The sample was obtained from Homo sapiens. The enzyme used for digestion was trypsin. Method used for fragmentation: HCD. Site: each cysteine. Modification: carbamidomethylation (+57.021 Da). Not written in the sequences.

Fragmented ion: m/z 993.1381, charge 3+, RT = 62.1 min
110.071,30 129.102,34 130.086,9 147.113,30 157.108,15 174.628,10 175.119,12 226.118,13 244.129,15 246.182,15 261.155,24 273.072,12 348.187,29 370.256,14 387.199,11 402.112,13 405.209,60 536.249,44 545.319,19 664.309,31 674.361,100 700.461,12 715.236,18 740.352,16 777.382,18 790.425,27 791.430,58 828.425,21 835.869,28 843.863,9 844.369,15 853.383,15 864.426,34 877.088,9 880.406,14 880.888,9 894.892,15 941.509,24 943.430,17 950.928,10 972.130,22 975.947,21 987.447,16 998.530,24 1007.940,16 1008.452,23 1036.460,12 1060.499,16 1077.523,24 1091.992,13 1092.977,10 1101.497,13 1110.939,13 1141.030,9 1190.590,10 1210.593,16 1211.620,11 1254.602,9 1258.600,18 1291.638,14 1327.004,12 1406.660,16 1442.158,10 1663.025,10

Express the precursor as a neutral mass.
Take the m/z, subtract 1.00728, multiply what remains by 3, and you get 2976.392 Da.

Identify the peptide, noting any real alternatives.
RQIFEPGLGM(ox)EHCDTLNVSLQMGSNK - very strong, 99%

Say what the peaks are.
110.071 Imm-H | 129.102 y1-H2O | 130.086 y1-NH3 | 147.113 y1 | 244.129 y2-NH3 | 261.155 y2 | 348.187 y3 | 370.256 a3 | 387.199 y4-H2O | 405.209 y4 | 536.249 y5 | 545.319 b4 | 664.309 y6 | 674.361 b5 | 777.382 y7 | 828.425 b7 | 843.863 b14++ | 844.369 b14++ M+1 | 864.426 y8 | 941.509 b8 | 950.928 b16++ | 987.447 parent-NH3+++ | 998.530 b9 | 1007.940 b17++ | 1060.499 y10-NH3 | 1077.523 y10 | 1091.992 b19-H2O++

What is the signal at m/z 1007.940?
At m/z 1007.940: b17++, corresponding to the first 17 residues (RQIFEPGLGMEHCDTLN), charge 2+.

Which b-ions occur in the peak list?
b4, b5, b7, b8, b9, b14, b16 and b17.

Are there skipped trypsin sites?
Missed after R1; count 1.